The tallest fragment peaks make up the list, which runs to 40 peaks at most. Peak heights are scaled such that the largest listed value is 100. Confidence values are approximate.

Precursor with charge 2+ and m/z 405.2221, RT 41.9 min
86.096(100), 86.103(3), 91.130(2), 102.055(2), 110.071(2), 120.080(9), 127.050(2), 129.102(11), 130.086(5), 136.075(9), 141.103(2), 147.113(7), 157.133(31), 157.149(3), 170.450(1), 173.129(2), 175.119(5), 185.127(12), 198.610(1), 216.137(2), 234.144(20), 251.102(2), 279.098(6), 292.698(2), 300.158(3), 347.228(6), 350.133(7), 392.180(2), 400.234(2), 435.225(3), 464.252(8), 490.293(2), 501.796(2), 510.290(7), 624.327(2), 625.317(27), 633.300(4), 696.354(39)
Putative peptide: LADYISK
Match probability: 0.99
PTMs: none; Formula: C37H60N8O12; Theoretical neutral mass: 808.4331 Da; Precursor mass error: -4.2 ppm; Bonds covered: 6 of 6; Source protein: PRA1 family protein (Arl6ip5, G3GS61); Location: 179-185; Species: Cricetulus griseus; Neutral mass: 808.430 Da
Peaks accounted for:
- 86.096: immonium L/I
- 696.354: y6
- 157.133: a2
- 625.317: y5
- 234.144: y2
- 185.127: b2
- 129.102: y1-H2O
- 136.075: immonium Y
- 350.133: int ADY
- 510.290: y4
- 147.113: y1
- 347.228: y3
- 279.098: int DY
- 130.086: y1-NH3
- 300.158: b3
- 251.102: int DY-CO
- 392.180: int DYI
- 216.137: y2-H2O

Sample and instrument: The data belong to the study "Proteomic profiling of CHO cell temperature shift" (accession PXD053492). The material is from Cricetulus griseus. Sample conditions: strain: CHO-K1 (monoclonal antibody producing); material: cells; medium: SFM-II; treatment: temperature shift to 31 °C. Proteins were subjected to digestion with trypsin. The instrument in this experiment was Orbitrap Eclipse; ions were fragmented by HCD.